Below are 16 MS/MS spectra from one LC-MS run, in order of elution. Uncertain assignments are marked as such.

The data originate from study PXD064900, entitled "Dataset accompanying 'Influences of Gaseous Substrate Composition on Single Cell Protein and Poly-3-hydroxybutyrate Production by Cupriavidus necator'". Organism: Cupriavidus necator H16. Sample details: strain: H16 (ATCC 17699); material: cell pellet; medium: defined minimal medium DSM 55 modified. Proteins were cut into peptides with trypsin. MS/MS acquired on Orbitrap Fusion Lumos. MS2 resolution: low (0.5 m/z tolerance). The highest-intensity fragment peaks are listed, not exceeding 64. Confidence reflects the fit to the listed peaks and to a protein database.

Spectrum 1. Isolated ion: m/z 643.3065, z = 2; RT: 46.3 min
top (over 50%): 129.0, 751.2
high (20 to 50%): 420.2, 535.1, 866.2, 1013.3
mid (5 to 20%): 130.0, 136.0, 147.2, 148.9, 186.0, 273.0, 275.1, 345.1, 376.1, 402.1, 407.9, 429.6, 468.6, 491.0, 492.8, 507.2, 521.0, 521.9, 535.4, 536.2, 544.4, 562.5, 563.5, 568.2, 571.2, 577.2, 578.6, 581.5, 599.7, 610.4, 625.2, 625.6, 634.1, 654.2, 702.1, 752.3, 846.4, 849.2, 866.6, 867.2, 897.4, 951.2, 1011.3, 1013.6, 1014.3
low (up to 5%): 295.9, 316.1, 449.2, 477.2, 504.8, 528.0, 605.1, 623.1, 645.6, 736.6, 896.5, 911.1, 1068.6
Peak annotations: 147.2 -> y(1) +K; 275.1 -> y(3) +GA; 491.0 -> y(5) +TD; 654.2 -> y(6) +Y; 751.2 -> y(7) +P; 376.1 -> y(7)++; 866.2 -> y(8) +D; 1013.3 -> y(9) +F; 571.2 -> y(10)++ +K; 599.7 -> y(11)++ +G; 273.0 -> b(3) +SGK; 420.2 -> b(4) +F; 535.1 -> b(5) +D; 1011.3 -> b(9); 129.0 -> y(1)-H2O; 849.2 -> y(8)-NH3; 402.1 -> b(4)-H2O; 507.2 -> a(5) or y(9)++; 634.1 -> parent-H2O++; 136.0 -> imm(Y); 752.3 -> y(7) iso1
Assignment: SGKFDPYTDGAK (confident, 98%)
Molecular formula: C57H84N14O20 | Matched intensity: 62%

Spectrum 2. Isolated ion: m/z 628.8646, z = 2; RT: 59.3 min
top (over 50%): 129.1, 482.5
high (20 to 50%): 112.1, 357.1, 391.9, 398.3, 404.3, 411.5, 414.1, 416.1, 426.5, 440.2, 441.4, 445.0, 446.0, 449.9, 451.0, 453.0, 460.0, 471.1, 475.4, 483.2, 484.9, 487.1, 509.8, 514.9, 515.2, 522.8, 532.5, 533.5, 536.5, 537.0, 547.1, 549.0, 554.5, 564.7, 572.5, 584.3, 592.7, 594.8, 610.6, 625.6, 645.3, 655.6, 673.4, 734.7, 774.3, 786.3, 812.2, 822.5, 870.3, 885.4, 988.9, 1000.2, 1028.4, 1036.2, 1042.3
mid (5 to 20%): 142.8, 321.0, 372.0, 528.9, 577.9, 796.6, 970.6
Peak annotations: 445.0 -> y(4); 673.4 -> y(6) +VE; 786.3 -> y(7) +I; 885.4 -> y(8) +V; 372.0 -> b(4); 471.1 -> b(5) +V; 584.3 -> b(6) +I; 812.2 -> b(8) +VE; 129.1 -> y(1)-H2O
Assignment: GGEKVIVEGLQK (tentative, 40%)

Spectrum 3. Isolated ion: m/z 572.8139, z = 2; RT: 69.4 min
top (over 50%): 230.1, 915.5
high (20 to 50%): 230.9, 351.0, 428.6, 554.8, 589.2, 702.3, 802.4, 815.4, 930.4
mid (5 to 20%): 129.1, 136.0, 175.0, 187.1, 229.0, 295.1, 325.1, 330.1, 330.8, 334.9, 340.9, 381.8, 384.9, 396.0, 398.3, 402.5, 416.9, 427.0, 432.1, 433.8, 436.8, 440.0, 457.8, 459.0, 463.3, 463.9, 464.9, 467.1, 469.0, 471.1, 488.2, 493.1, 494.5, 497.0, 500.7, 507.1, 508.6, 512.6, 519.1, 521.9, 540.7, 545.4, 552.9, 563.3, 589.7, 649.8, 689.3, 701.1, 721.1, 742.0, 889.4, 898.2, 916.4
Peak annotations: 175.0 -> y(1) +R; 488.2 -> y(4) +PSE; 589.2 -> y(5) +T; 295.1 -> y(5)++; 702.3 -> y(6) +I; 815.4 -> y(7) +I; 930.4 -> y(8) +D; 330.1 -> b(3) +LTD; 471.1 -> y(4)-NH3; 187.1 -> a(2)
Assignment: LTDIITPSER (fairly confident, 90%)
Molecular formula: C49H85N13O18 | Matched intensity: 19%

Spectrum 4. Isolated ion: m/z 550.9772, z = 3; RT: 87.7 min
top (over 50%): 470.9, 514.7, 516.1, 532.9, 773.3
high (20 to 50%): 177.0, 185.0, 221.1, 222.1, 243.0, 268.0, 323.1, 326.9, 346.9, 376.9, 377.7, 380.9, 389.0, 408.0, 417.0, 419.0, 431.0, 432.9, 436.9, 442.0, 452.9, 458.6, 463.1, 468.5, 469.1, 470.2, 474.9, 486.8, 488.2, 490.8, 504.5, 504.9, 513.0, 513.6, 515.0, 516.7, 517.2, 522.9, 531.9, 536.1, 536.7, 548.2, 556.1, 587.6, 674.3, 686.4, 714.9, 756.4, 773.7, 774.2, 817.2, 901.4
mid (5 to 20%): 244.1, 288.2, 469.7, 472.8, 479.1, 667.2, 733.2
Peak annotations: 288.2 -> y(2) +LR; 516.1 -> y(4) +EV; 674.3 -> y(6) +SA; 773.3 -> y(7) +V; 901.4 -> y(8) +Q; 548.2 -> y(10)++ +PP; 243.0 -> b(4)++; 556.1 -> b(5) +A; 532.9 -> b(10)++
Assignment: DQKLAPPQVSAEVLR (fairly confident, 95%)
Molecular formula: C72H123N21O23 | Matched intensity: 21%

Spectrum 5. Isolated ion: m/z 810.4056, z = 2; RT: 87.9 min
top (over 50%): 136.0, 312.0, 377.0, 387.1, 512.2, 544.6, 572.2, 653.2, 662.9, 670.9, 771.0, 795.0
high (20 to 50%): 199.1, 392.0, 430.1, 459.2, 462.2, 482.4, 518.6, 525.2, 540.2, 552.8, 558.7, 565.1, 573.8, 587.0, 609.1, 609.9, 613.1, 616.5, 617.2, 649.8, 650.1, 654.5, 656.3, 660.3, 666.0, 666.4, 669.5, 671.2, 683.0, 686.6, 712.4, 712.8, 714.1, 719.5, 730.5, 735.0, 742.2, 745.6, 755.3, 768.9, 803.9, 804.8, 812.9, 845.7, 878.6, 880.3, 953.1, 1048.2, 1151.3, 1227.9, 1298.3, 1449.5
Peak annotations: nothing assigned
Assignment: no peptide assigned

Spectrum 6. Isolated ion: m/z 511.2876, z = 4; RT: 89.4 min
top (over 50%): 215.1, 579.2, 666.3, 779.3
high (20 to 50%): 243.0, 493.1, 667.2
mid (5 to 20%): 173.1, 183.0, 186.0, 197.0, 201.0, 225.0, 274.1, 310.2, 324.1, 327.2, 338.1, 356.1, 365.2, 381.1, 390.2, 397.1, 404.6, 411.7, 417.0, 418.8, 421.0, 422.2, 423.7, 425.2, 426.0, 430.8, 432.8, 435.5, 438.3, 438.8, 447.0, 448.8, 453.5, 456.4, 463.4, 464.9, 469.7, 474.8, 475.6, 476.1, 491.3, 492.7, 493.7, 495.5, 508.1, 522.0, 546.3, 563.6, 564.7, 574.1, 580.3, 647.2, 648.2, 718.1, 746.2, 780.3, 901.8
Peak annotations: nothing assigned
Assignment: not identified

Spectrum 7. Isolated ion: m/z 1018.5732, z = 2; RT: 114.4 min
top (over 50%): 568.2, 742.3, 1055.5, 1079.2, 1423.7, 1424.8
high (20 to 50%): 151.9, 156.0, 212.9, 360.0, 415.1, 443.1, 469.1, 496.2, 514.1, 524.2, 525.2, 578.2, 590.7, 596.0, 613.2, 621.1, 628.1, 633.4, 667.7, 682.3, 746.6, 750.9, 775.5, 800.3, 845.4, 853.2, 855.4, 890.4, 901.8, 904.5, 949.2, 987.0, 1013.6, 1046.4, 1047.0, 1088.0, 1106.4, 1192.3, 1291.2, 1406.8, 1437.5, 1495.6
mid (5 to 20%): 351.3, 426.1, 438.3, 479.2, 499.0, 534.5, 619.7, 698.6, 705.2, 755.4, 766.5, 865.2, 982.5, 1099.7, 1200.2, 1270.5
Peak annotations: 360.0 -> y(3) +NVK; 742.3 -> y(7); 855.4 -> y(8) +L; 1055.5 -> y(10) +TV; 1423.7 -> y(14); 443.1 -> b(5); 613.2 -> b(7) +VA; 426.1 -> b(5)-NH3; 524.2 -> b(6)-H2O; 525.2 -> b(6)-NH3; 415.1 -> a(5); 682.3 -> a(8); 1424.8 -> y(14) iso1
Assignment: VAGTNVAPGTITVLPDGINVK (fairly confident, 90%)
Molecular formula: C90H154N24O29 | Matched intensity: 29%

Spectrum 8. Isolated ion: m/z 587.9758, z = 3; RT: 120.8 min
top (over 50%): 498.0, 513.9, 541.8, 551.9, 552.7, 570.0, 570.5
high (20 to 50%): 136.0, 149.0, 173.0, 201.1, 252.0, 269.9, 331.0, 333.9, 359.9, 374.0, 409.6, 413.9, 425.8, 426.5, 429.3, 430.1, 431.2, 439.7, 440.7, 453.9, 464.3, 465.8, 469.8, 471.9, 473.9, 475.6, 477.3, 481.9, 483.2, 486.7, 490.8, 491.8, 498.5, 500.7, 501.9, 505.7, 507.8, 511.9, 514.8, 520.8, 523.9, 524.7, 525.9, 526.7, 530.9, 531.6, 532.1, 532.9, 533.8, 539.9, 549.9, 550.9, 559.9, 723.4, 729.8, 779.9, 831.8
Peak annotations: nothing assigned
Assignment: none found

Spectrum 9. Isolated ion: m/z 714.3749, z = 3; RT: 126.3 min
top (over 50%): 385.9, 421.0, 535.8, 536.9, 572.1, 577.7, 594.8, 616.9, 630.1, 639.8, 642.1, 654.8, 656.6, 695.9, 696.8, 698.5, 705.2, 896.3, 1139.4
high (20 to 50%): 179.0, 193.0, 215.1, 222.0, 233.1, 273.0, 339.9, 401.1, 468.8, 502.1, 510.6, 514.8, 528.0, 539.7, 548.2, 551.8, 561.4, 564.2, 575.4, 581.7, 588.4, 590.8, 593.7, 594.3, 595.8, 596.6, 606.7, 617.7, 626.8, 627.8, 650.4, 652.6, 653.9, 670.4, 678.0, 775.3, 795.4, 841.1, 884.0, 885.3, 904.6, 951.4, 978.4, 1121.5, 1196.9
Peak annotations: nothing assigned
Assignment: no reliable match

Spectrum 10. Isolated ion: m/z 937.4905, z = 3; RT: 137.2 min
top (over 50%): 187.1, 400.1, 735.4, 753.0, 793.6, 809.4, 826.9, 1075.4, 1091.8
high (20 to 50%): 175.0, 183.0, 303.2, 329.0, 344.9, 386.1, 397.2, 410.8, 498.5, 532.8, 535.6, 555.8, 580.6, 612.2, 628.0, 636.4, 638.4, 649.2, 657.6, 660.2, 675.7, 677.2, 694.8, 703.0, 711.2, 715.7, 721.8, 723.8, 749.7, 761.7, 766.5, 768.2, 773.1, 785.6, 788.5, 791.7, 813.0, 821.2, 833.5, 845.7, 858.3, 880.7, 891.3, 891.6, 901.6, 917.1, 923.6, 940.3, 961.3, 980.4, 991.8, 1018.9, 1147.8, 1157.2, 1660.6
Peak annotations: 175.0 -> y(1) +R; 303.2 -> y(2) +K; 723.8 -> y(12)++; 1660.6 -> y(14) +QS; 329.0 -> b(3) +TLN; 400.1 -> b(4) +A; 940.3 -> b(9); 788.5 -> b(15)-H2O++; 917.1 -> b(17)-H2O++; 187.1 -> a(2)
Assignment: TLNAVELAQPIQSDIEQQAETLDKR (leaning, 80%)

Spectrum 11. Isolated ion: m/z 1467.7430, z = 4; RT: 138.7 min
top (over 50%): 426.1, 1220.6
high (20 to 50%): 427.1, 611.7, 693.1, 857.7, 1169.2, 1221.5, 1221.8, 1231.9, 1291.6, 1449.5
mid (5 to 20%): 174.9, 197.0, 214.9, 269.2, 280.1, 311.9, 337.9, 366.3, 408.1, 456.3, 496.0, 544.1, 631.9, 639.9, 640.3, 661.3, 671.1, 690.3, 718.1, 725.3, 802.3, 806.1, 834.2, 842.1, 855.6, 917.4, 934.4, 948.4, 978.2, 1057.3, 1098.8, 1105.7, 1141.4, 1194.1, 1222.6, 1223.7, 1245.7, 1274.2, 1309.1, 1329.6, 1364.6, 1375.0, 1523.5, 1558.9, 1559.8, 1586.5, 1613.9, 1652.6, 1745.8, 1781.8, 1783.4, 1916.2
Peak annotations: nothing assigned
Assignment: not identified

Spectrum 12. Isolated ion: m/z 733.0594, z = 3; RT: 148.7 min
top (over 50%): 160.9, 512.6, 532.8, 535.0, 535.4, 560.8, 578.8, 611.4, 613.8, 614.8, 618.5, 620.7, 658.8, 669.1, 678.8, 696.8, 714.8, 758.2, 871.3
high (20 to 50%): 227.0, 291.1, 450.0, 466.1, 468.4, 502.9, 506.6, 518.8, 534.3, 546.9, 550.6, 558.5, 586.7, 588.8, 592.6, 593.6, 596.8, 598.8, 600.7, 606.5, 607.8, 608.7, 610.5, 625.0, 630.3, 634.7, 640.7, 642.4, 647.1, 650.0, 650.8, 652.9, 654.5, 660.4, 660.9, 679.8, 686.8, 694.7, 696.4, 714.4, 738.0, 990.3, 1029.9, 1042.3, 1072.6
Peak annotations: nothing assigned
Assignment: unassigned

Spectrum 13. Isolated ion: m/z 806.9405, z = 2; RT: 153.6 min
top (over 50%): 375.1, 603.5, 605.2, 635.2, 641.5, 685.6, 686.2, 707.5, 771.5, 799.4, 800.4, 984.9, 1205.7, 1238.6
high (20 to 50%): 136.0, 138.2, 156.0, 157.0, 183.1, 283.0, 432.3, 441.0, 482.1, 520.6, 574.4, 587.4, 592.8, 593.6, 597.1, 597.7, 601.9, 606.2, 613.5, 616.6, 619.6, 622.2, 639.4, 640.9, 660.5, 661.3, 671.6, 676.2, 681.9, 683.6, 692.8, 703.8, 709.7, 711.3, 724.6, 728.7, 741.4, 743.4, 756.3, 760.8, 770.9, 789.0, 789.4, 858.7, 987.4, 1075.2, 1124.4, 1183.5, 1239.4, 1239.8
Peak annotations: 799.4 -> y(7); 1238.6 -> y(10) +YYL; 375.1 -> y(3) or b(3); 136.0 -> imm(Y); 1239.4 -> y(10) iso1
Assignment: NLFYYLPLTIAER (doubtful, 25%)

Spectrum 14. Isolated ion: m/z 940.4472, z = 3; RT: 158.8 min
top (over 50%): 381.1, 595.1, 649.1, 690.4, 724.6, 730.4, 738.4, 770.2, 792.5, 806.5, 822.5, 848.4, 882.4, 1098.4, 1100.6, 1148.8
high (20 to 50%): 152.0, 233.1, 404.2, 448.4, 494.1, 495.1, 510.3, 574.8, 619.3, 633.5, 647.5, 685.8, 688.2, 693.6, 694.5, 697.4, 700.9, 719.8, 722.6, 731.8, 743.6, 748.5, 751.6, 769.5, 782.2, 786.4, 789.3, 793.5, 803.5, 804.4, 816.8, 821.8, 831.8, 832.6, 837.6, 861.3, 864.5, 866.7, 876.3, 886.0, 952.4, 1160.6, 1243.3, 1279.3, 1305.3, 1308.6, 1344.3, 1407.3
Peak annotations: nothing assigned
Assignment: unknown

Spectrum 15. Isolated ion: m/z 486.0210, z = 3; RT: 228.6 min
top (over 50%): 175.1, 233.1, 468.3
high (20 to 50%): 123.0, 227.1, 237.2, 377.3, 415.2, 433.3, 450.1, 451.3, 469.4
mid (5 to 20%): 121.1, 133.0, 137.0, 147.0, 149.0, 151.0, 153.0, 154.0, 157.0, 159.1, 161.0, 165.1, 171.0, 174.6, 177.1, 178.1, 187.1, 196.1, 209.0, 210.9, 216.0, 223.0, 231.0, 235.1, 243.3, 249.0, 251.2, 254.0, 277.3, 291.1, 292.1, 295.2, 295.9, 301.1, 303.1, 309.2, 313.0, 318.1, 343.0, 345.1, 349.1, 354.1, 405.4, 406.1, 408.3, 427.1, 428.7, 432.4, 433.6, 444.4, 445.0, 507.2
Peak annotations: nothing assigned
Assignment: no reliable match

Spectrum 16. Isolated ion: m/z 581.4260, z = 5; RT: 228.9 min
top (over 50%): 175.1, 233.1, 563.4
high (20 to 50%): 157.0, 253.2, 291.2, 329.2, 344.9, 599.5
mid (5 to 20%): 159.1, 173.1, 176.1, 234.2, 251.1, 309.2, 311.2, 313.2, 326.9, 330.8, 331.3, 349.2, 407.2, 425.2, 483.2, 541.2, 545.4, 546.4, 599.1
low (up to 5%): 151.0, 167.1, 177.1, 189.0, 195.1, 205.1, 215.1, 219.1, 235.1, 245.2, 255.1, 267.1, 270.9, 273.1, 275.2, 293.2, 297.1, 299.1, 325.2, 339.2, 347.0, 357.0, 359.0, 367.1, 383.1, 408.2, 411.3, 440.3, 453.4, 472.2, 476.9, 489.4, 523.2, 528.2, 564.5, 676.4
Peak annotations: nothing assigned
Assignment: no confident match